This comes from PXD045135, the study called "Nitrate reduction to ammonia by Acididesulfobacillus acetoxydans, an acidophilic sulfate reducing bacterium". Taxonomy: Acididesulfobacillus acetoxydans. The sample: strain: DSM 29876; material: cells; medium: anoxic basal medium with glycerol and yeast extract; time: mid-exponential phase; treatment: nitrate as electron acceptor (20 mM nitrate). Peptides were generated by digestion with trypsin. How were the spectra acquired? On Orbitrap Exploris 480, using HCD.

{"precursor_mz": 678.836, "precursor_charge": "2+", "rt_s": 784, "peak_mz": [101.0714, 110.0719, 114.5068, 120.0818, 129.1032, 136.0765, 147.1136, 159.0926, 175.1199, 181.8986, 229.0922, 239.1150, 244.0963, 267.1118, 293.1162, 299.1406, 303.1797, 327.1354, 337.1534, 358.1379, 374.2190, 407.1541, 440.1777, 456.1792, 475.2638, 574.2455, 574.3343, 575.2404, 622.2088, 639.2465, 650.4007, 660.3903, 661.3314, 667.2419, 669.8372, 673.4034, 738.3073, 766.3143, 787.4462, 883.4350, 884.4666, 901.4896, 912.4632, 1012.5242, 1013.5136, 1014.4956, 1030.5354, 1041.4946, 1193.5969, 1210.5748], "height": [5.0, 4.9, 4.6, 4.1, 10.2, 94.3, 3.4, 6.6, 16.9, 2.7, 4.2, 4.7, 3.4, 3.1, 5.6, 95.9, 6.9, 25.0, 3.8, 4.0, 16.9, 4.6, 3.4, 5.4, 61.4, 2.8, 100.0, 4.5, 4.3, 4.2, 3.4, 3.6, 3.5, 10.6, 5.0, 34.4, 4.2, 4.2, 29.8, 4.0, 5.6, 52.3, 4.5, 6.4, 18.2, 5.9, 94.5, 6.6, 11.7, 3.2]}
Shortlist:
- YYENNVVTAQR, 0.99
Molecular formula: C59H89N17O20
Calculated mass: 1355.6470 Da
Matched intensity: 86%
Bonds covered: 10 of 10
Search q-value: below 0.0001
Protein: UDP-glucose 4-epimerase (DEACI_2065, A0A8S0W821)
Taxon: Acididesulfobacillus acetoxydans
Fragment assignments: 574.3343 (y5); 299.1406 (a2); 1030.5354 (y9); 136.0765 (imm. Y); 475.2638 (y4); 901.4896 (y8); 673.4034 (y6); 787.4462 (y7); 327.1354 (b2); 1013.5136 (y9-NH3); 374.2190 (y3); 175.1199 (y1); 1193.5969 (y10); 667.2419 (b5-NH3); 303.1797 (y2); 1012.5242 (y9-H2O); 293.1162 (int YE); 884.4666 (y8-NH3); 456.1792 (b3); 101.0714 (imm. Q); 766.3143 (b6-NH3); 229.0922 (int NN); 358.1379 (int ENN); 244.0963 (int EN)